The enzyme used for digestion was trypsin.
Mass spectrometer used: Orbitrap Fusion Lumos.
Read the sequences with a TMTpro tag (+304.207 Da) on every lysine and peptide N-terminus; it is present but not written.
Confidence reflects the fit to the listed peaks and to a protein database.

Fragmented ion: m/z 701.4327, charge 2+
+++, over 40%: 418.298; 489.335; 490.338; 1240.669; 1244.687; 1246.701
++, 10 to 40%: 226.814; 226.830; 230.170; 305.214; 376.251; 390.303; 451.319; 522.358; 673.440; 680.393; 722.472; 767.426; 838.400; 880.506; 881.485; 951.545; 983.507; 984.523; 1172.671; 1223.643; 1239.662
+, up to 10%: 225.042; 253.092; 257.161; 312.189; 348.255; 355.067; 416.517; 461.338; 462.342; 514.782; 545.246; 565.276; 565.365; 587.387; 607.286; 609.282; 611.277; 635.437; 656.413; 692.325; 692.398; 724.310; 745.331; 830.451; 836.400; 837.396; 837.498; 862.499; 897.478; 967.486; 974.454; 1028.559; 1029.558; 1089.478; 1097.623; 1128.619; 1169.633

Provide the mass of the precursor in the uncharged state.
The m/z less the proton mass (1.00728), all multiplied by 2, is 1400.851 Da.

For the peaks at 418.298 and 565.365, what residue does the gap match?
A difference of 147.067 is observed; it matches phenylalanine (F), residue mass 147.068.

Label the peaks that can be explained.
451.32 y(1); 522.36 y(2); 635.44 y(3); 722.47 y(4); 837.50 y(5); 418.30 b(1); 565.37 b(2); 680.39 b(3); 767.43 b(4); 880.51 b(5); 951.55 b(6); 862.50 b(5)-H2O; 390.30 a(1); 305.21 whole tag

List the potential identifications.
* LFDSLAK	very high, 99%